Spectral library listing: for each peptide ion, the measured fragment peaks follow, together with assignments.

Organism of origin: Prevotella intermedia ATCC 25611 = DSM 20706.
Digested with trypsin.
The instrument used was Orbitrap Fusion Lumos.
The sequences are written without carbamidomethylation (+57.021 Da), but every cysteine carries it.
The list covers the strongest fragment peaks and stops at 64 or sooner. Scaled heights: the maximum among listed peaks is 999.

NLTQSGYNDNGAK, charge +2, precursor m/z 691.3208
[119.081, 81]
[129.102, 351] <y1-H2O>
[130.086, 57] <y1-NH3>
[136.076, 59] <imm. Y>
[147.113, 126] <y1>
[155.118, 91]
[183.113, 150]
[195.077, 49]
[200.139, 999] <a2>
[211.108, 76] <b2-NH3>
[212.103, 37] <internal TQ-H2O>
[215.139, 42] <internal LT>
[218.150, 33] <y2>
[226.119, 50]
[228.135, 480] <b2>
[230.114, 166] <internal TQ>
[244.130, 36]
[261.156, 122]
[267.146, 36]
[270.145, 47]
[275.172, 78] <y3>
[294.145, 43]
[295.130, 31]
[311.172, 184] <b3-H2O>
[312.156, 56] <b3-NH3>
[317.146, 48] <internal TQS>
[329.182, 201] <b3>
[353.182, 38]
[372.189, 36] <y4-NH3>
[389.215, 216] <y4>
[475.288, 63]
[504.242, 116] <y5>
[518.229, 68] <y10-H2O 2+>
[568.753, 49] <y11-H2O 2+>
[601.259, 50] <y6-NH3>
[604.331, 35]
[618.285, 214] <y6>
[630.287, 33]
[630.783, 38]
[682.833, 36]
[683.334, 75]
[781.348, 118] <y7>
[821.344, 34] <y8-NH3>
[838.370, 392] <y8>
[864.370, 31]
[896.436, 38]
[907.390, 60] <y9-H2O>
[908.385, 119]
[925.401, 896] <y9>
[991.434, 30]
[1009.447, 57]
[1019.415, 49]
[1035.450, 68] <y10-H2O>
[1036.435, 277] <y10-NH3>
[1053.460, 190] <y10>
[1054.480, 122]
[1122.534, 55]
[1136.498, 35] <y11-H2O>
[1137.486, 71] <y11-NH3>
[1154.507, 490] <y11>
[1183.547, 90]
[1236.569, 36]
[1237.563, 38]
[1254.585, 127]
Chance of being right: 99%

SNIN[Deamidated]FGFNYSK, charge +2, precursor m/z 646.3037
[115.050, 45]
[120.081, 61] <imm. F>
[129.102, 42] <y1-H2O>
[130.086, 17] <y1-NH3>
[136.076, 28] <imm. Y>
[147.113, 49] <y1>
[157.061, 107]
[167.045, 45]
[169.134, 102]
[174.087, 76] <a2>
[184.072, 20] <b2-H2O>
[185.056, 135] <b2-NH3>
[197.129, 52]
[200.139, 52]
[202.082, 999] <b2>
[205.097, 18] <internal FG>
[216.135, 23] <y2-H2O>
[217.098, 28]
[229.118, 18] <internal IN[Deamidated]>
[234.145, 116] <y2>
[235.108, 43] <internal N[Deamidated]F-CO>
[250.119, 17] <internal NY-CO>
[262.119, 19] <internal FN>
[263.103, 20] <internal N[Deamidated]F>
[268.166, 32]
[270.145, 88]
[278.114, 24] <internal NY>
[287.172, 27] <a3>
[298.141, 27] <b3-NH3>
[304.130, 20]
[315.167, 62] <b3>
[319.141, 54] <internal GFN>
[320.124, 25] <internal N[Deamidated]FG>
[348.192, 17]
[367.162, 24]
[372.192, 20]
[397.209, 91] <y3>
[439.198, 20]
[454.209, 20]
[482.204, 23] <internal GFNY>
[494.225, 26] <y4-NH3>
[511.251, 132] <y4>
[532.241, 23]
[532.292, 19]
[536.212, 26]
[564.210, 29]
[629.271, 17]
[658.320, 46] <y5>
[698.316, 18] <y6-NH3>
[715.341, 304] <y6>
[727.274, 22]
[744.300, 24]
[789.424, 34]
[853.422, 28]
[860.463, 19]
[862.409, 171] <y7>
[959.427, 31] <y8-H2O>
[960.419, 67] <y8-NH3>
[961.514, 19]
[977.437, 429] <y8>
[1032.546, 65]
[1090.520, 68] <y9>
[1091.524, 75] <y9 isotope>
[1096.543, 30]
Chance of being right: 99%